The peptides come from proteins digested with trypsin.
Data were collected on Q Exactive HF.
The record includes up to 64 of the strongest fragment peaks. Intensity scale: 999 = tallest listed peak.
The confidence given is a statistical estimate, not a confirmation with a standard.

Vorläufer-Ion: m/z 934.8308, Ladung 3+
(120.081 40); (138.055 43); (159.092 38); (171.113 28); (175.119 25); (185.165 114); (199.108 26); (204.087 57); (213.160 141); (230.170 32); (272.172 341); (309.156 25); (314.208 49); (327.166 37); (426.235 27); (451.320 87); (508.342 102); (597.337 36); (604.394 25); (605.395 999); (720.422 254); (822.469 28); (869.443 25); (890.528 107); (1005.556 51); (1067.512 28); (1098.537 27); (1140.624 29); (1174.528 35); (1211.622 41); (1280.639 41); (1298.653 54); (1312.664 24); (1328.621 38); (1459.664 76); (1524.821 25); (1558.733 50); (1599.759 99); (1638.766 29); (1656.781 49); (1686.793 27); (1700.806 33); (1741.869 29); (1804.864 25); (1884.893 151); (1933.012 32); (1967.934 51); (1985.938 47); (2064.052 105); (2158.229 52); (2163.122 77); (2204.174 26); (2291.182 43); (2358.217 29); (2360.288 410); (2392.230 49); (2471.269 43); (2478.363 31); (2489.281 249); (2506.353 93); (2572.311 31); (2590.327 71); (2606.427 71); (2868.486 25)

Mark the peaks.
imm W	159.09
internal GL	171.11
a2+	185.17
internal TP	199.11
b2+	213.16
internal PTQ-H2O	309.16
b3+	314.21
internal PTQ	327.17
internal PTQV	426.24
y1+	451.32
y2+	508.34
y3+	605.40
y4+	720.42
y6+	890.53
y7+	1005.56
b10+	1140.62
b14+	1524.82
y15+	1933.01
y16+	2064.05
y17+	2163.12
y18+	2291.18
y19+	2392.23
y20-H2O+	2471.27
y20+	2489.28
y21-H2O+	2572.31
y21+	2590.33

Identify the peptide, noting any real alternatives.
1. VLTPTQVMNRPSSISWDGLDPGK[TMTpro], very strong, 99%

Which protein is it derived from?
Phosphatidylethanolamine-binding protein 1 (Pebp1, P31044), residues 40 to 62.

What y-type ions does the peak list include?
y1, y2, y3, y4, y6, y7, y15, y16, y17, y18, y19, y20 and y21.

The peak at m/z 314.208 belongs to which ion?
m/z 314.208: b3+, the first 3 residues (VLT), charge 1+.

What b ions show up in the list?
b2, b3, b10 and b14.